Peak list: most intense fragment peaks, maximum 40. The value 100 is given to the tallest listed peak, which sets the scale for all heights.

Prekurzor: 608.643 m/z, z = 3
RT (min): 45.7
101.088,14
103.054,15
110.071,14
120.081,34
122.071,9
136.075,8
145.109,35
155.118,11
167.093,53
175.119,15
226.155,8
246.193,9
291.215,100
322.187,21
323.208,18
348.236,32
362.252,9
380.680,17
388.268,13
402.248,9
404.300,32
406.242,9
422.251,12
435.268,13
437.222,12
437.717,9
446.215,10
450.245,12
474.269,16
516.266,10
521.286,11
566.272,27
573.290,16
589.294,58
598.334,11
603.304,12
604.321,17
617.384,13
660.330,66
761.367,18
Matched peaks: 291.22 (y1+ +K[+144.1021]) | 406.24 (y2+ +D) | 566.27 (y3+ +C[+57.0215]) | 380.68 (y4++ +H[+57.0215]) | 437.22 (y5++ +L) | 450.25 (b3+ +[+144.1021]-GTF) | 521.29 (b4+ +A) | 604.32 (b5-H2O+) | 422.25 (a3+) | 110.07 (imm H) | 120.08 (imm F) | 145.11 (whole tag)
Proposed peptide: [+144.1021]-GTFATLSELH[+57.0215]C[+57.0215]DK[+144.1021]
Reliability: fairly high
Molecular formula: C73[13C]6H126N20[15N]2O25S | Monoisotopic mass: 1822.9127 Da | Intensity explained: 36% | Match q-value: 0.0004 | Taxon: Homo sapiens | Observed mass: 1822.907 Da

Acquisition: Sample source (organism): Homo sapiens. Recorded for this sample: material: brain vessel tissue; groups in itraq mix: control and three intracranial aneurysm subgroups (pooled). The peptides result from digestion with trypsin. Spectra were acquired by HCD fragmentation; the instrument was LTQ Orbitrap.